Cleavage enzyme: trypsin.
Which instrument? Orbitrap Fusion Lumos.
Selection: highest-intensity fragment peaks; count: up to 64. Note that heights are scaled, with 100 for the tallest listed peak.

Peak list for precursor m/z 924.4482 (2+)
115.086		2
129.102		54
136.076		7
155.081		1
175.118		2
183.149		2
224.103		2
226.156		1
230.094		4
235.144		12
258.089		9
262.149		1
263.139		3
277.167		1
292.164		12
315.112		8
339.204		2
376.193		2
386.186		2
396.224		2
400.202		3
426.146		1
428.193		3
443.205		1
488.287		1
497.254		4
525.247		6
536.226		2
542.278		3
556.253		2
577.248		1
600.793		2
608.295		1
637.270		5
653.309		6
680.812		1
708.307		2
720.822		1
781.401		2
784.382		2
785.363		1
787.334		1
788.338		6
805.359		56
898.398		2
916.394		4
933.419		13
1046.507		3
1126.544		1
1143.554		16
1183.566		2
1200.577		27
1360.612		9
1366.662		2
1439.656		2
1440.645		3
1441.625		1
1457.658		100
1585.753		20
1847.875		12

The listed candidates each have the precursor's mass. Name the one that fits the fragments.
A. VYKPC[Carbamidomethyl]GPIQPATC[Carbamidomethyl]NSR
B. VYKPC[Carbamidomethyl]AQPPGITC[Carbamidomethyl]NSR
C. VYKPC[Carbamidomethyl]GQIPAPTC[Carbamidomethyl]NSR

Choice A, VYKPC[Carbamidomethyl]GPIQPATC[Carbamidomethyl]NSR.

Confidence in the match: 0.99
Fragment ions: {"1457.658": "y13", "805.359": "y7", "1200.577": "y11", "1585.753": "y14", "1143.554": "y10", "933.419": "y8", "1847.875": "precursor", "292.164": "internal-YK", "235.144": "a2", "258.089": "internal-PC[Carbamidomethyl]", "1360.612": "y12", "315.112": "internal-PC[Carbamidomethyl]G", "136.076": "Imm-Y", "653.309": "internal-PC[Carbamidomethyl]GPIQ", "788.338": "y7-NH3", "525.247": "internal-PC[Carbamidomethyl]GPI", "637.270": "y5", "916.394": "y8-NH3", "230.094": "internal-PC[Carbamidomethyl]-CO", "263.139": "b2", "1440.645": "y13-NH3", "428.193": "internal-C[Carbamidomethyl]GPI", "1046.507": "y9", "784.382": "b7-H2O", "396.224": "internal-GPIQ", "536.226": "y4", "600.793": "y11++", "175.118": "y1", "339.204": "internal-PIQ", "1439.656": "y13-H2O", "708.307": "y6", "376.193": "y3", "386.186": "internal-KPC[Carbamidomethyl]", "443.205": "internal-KPC[Carbamidomethyl]G", "262.149": "y2", "488.287": "b4", "785.363": "b7-NH3", "226.156": "internal-KP", "155.081": "internal-GP", "680.812": "y12++", "720.822": "y13-NH3++"}